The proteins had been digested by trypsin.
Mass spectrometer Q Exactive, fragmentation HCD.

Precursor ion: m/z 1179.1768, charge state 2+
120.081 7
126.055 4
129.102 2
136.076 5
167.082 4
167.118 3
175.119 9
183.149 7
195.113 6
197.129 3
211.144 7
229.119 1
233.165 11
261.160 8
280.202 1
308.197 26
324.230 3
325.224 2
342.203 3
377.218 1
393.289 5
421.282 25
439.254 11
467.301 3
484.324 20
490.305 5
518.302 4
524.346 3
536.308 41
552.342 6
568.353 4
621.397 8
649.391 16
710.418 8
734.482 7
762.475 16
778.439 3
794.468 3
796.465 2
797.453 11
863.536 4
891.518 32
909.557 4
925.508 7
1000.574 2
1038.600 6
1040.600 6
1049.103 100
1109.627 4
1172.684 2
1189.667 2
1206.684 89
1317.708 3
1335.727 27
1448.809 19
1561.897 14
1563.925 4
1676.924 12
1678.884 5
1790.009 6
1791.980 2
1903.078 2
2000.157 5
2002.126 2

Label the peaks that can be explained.
175.119 [y1]; 484.324 [y4]; 710.418 [y6]; 797.453 [y7]; 925.508 [y8]; 1038.600 [y9]; 1109.627 [y10]; 1206.684 [y11]; 1335.727 [y12]; 1448.809 [y13]; 1561.897 [y14]; 1676.924 [y15]; 1790.009 [y16]; 1903.078 [y17]; 2000.157 [y18]; 1000.574 [y18(2+)]; 1049.103 [y19(2+)]; 261.160 [b2]; 568.353 [b5]; 796.465 [b7]; 909.557 [b8]; 467.301 [y4-NH3]; 1189.667 [y11-NH3]; 1317.708 [y12-H2O]; 1040.600 [y19-NH3(2+)]; 233.165 [a2]; 167.118 [int PP-CO]; 183.149 [int IP-CO]; 195.113 [int PP]; 197.129 [int PV]; 211.144 [int IP]; 229.119 [int LD]; 308.197 [int IPP]; 324.230 [int PLL]; 342.203 [int LLD]; 421.282 [int IPPL]; 439.254 [int PLLD]; 536.308 [int PPLLD]; 552.342 [int PLLDL]; 649.391 [int PPLLDL]; 120.081 [immonium F]

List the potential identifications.
FIPPLLDLLEPALQSPEPVLR
Reliability: secure, 99%
Could also be: none in contention

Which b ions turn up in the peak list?
b2, b5, b7 and b8.